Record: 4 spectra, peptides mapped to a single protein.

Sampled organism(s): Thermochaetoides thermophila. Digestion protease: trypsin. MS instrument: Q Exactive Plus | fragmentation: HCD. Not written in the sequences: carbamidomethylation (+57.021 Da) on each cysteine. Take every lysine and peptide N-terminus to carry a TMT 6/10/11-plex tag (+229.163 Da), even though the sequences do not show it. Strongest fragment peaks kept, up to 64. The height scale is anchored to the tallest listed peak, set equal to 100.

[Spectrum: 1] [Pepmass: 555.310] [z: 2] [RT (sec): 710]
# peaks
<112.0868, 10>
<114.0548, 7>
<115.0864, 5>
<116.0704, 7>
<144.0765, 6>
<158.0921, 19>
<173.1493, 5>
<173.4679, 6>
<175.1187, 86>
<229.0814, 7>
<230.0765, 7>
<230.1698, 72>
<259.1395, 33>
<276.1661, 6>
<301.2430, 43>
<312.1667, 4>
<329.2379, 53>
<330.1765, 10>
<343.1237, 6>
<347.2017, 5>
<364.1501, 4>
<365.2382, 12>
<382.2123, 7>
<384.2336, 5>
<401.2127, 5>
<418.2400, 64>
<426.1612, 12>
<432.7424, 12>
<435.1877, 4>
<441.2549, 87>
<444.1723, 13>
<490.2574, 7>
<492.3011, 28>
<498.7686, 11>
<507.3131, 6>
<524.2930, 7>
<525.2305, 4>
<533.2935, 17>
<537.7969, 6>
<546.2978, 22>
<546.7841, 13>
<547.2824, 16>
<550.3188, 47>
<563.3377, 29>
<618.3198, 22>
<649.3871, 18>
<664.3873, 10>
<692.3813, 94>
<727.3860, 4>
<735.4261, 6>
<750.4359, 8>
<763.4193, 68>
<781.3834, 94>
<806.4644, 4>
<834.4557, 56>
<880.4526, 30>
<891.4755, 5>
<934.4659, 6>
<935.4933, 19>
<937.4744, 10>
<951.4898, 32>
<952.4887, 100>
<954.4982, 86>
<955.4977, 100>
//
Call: VYAEAATR [confident]
Annotated peaks: 112.0868 (imm R-NH3), 158.0921 (y1-NH3+), 175.1187 (y1+), 230.1698 (cleaved tag), 259.1395 (y2-NH3+), 276.1661 (y2+), 301.2430 (a1+), 329.2379 (b1+), 330.1765 (y3-NH3+), 347.2017 (y3+), 364.1501 (int. YAE), 401.2127 (y4-NH3+), 418.2400 (y4+), 435.1877 (int. YAEA), 492.3011 (b2+), 547.2824 (y5+), 563.3377 (b3+), 618.3198 (y6+), 664.3873 (a4+), 692.3813 (b4+), 735.4261 (a5+), 763.4193 (b5+), 781.3834 (y7+), 806.4644 (a6+), 834.4557 (b6+), 935.4933 (b7+)

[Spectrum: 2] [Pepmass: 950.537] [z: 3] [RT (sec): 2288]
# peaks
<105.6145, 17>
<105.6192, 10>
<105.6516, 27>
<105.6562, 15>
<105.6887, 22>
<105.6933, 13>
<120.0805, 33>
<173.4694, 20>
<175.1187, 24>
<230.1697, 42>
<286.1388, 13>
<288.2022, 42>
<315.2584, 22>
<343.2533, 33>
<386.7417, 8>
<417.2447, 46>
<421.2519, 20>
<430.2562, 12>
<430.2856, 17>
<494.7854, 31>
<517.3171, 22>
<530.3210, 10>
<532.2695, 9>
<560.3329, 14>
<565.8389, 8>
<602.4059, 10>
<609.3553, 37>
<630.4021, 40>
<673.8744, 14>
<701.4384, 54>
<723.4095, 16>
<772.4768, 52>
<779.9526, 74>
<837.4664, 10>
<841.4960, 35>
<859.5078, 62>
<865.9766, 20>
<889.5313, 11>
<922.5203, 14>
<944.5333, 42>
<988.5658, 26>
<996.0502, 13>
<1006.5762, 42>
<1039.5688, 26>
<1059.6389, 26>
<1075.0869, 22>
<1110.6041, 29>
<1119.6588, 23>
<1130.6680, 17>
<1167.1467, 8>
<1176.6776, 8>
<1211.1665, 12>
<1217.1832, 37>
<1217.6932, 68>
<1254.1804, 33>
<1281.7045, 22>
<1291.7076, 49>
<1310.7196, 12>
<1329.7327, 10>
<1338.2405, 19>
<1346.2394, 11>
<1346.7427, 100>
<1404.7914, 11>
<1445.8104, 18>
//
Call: ISSLAASFIGDLVESAGLKDELR [confident]
Annotated peaks: 120.0805 (imm F), 175.1187 (y1+), 230.1697 (cleaved tag), 286.1388 (int. IGD), 288.2022 (y2+), 315.2584 (a1+), 343.2533 (b1+), 417.2447 (y3+), 430.2856 (b2+), 517.3171 (b3+), 530.3210 (y7++), 532.2695 (y4+), 565.8389 (y8++), 602.4059 (a4+), 609.3553 (y9++), 630.4021 (b4+), 673.8744 (y10++), 701.4384 (b5+), 723.4095 (y11++), 772.4768 (b6+), 779.9526 (y12++), 837.4664 (y13++), 841.4960 (b7-H2O+), 859.5078 (b7+), 865.9766 (y14++), 889.5313 (y5+), 922.5203 (y15++), 944.5333 (prec-H2O+++), 988.5658 (b8-H2O+), 996.0502 (y16++), 1006.5762 (b8+), 1039.5688 (y17++), 1059.6389 (y7+), 1075.0869 (y18++), 1110.6041 (y19++), 1119.6588 (b9+), 1130.6680 (y8+), 1167.1467 (y20++), 1176.6776 (b10+), 1217.1832 (b20++), 1217.6932 (y9+), 1254.1804 (y22++), 1281.7045 (b21++), 1291.7076 (b11+), 1338.2405 (b22++), 1346.7427 (y10+), 1404.7914 (b12+), 1445.8104 (y11+)

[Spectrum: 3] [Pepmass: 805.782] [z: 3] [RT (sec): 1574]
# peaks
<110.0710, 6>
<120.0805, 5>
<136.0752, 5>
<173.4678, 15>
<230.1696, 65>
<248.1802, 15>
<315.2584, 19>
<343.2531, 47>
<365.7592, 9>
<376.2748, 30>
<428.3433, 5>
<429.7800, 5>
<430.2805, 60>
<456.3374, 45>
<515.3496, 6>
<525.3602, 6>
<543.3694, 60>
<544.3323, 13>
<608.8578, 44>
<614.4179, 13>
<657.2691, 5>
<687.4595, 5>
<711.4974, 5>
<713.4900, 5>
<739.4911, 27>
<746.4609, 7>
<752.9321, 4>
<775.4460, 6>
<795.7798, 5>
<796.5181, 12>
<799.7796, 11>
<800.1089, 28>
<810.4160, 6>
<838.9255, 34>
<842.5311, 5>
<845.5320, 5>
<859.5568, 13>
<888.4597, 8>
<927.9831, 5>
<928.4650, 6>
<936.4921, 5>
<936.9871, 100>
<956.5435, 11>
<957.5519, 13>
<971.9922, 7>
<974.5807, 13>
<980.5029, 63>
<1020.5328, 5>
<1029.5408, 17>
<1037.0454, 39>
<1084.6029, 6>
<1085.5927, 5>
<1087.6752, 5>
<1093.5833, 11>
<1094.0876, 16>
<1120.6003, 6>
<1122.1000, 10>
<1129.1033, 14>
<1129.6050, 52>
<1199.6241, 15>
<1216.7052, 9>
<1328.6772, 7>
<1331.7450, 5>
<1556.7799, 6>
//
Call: LLSPVGCQDEIDEVVRK [confident]
Annotated peaks: 230.1696 (cleaved tag), 315.2584 (a1+), 343.2531 (b1+), 365.7592 (y4++), 376.2748 (y1+), 428.3433 (a2+), 430.2805 (y5++), 456.3374 (b2+), 515.3496 (y2-NH3+), 525.3602 (b3-H2O+), 543.3694 (b3+), 544.3323 (y7++), 608.8578 (y8++), 614.4179 (y3-NH3+), 657.2691 (int. PVGCQD), 711.4974 (a5+), 713.4900 (y4-NH3+), 739.4911 (b5+), 796.5181 (b6+), 799.7796 (prec-H2O+++), 800.1089 (prec-NH3+++), 810.4160 (y11++), 838.9255 (y12++), 842.5311 (y5-NH3+), 859.5568 (y5+), 888.4597 (y13++), 927.9831 (y14-H2O++), 928.4650 (y14-NH3++), 936.9871 (y14++), 956.5435 (b7+), 957.5519 (y6-NH3+), 971.9922 (y15-NH3++), 974.5807 (y6+), 980.5029 (y15++), 1020.5328 (b16++), 1037.0454 (y16++), 1084.6029 (b8+), 1087.6752 (y7+), 1199.6241 (b9+), 1216.7052 (y8+), 1328.6772 (b10+), 1331.7450 (y9+), 1556.7799 (b12+)

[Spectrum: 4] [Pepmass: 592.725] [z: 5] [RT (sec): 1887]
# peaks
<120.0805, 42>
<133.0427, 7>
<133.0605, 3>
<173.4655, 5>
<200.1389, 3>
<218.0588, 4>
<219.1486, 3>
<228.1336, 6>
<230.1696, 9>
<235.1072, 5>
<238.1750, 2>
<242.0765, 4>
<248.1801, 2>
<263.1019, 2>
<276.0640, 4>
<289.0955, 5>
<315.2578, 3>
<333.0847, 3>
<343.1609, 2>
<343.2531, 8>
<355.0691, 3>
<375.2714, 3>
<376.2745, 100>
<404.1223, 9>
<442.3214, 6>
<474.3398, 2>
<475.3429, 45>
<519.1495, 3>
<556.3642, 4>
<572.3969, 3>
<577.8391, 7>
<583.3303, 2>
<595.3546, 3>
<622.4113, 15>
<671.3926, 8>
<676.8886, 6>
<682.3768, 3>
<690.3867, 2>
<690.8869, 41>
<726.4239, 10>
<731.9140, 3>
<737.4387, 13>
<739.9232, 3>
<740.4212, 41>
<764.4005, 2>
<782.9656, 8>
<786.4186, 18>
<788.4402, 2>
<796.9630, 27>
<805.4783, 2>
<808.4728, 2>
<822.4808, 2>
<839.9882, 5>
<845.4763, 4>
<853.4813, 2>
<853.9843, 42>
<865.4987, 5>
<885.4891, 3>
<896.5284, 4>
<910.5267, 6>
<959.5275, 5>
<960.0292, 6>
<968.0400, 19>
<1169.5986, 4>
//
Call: IVNDDVLRPEVLNLDCGADFVK [confident]
Annotated peaks: 120.0805 (imm F), 133.0427 (imm C(cam)), 200.1389 (int. LN-CO), 218.0588 (int. CG), 228.1336 (int. LN), 230.1696 (cleaved tag), 235.1072 (int. DF-CO), 238.1750 (y2++), 263.1019 (int. DF), 276.0640 (int. DC), 289.0955 (int. CGA), 315.2578 (a1+), 333.0847 (int. DCG), 343.1609 (int. NLD), 343.2531 (b1+), 376.2745 (y1+), 404.1223 (int. DCGA), 442.3214 (b2+), 475.3429 (y2+), 556.3642 (b3+), 577.8391 (b8++), 622.4113 (y3+), 671.3926 (b4+), 682.3768 (b10-NH3++), 690.8869 (b10++), 731.9140 (b11-NH3++), 737.4387 (y4+), 740.4212 (b11++), 786.4186 (b5+), 796.9630 (b12++), 808.4728 (y5+), 845.4763 (b13-NH3++), 853.9843 (b13++), 865.4987 (y6+), 885.4891 (b6+), 910.5267 (b14++), 959.5275 (b15-NH3++), 960.0292 (b15-NH3++ 13C), 968.0400 (b15++), 1169.5986 (b19++)

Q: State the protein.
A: Phosphoacetylglucosamine mutase (CTHT_0052760, G0SDR9, Chaetomium thermophilum).

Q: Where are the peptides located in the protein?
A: IVNDDVLRPEVLNLDCGADFVK (245-266), ISSLAASFIGDLVESAGLKDELR (312-334), LLSPVGCQDEIDEVVRK (483-499), VYAEAATR (518-525).

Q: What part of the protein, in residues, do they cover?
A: Together they cover 70 out of 618 residues (11%).